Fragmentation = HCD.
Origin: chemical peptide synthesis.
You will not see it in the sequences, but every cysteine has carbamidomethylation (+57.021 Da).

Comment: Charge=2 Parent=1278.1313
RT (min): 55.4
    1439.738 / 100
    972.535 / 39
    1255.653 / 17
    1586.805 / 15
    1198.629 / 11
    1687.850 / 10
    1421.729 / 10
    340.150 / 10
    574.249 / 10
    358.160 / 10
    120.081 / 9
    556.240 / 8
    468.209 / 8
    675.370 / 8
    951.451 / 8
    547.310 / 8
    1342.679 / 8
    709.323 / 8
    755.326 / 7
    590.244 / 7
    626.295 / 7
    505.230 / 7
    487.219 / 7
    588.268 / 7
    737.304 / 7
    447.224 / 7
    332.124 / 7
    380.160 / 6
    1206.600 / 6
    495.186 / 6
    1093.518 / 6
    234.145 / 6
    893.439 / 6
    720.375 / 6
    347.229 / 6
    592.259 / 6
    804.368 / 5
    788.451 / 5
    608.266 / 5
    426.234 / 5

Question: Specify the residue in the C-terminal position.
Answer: Lysine, symbol K.

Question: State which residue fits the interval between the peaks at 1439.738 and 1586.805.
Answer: The separation is 147.067, consistent with phenylalanine (F) at residue mass 147.068.

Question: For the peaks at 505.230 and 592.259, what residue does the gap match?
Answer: Gap: 87.029 | Match: serine (S) | Residue mass: 87.032

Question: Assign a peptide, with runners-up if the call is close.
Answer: ELDFSYLTFPSGPEPSLQAELSK (0.99)

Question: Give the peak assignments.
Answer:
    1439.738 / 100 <y(14)>
    972.535 / 39 <y(9)>
    1255.653 / 17 <y(12)>
    1586.805 / 15 <y(15)>
    1198.629 / 11 <y(11)>
    1687.850 / 10 <y(16)>
    1421.729 / 10 <y(14)-H2O>
    340.150 / 10 <b(3)-H2O>
    574.249 / 10 <b(5)-H2O>
    358.160 / 10 <b(3)>
    120.081 / 9 <imm F>
    556.240 / 8 <none>
    468.209 / 8 <internal-PSGPE>
    675.370 / 8 <y(6)>
    951.451 / 8 <b(8)-H2O>
    547.310 / 8 <y(5)>
    1342.679 / 8 <y(13)>
    709.323 / 8 <none>
    755.326 / 7 <b(6)>
    590.244 / 7 <none>
    626.295 / 7 <none>
    505.230 / 7 <b(4)>
    487.219 / 7 <b(4)-H2O>
    588.268 / 7 <none>
    737.304 / 7 <none>
    447.224 / 7 <none>
    332.124 / 7 <none>
    380.160 / 6 <none>
    1206.600 / 6 <none>
    495.186 / 6 <none>
    1093.518 / 6 <none>
    234.145 / 6 <y(2)>
    893.439 / 6 <none>
    720.375 / 6 <y(14)^2+>
    347.229 / 6 <y(3)>
    592.259 / 6 <b(5)>
    804.368 / 5 <none>
    788.451 / 5 <y(7)>
    608.266 / 5 <none>
    426.234 / 5 <internal-PSLQ>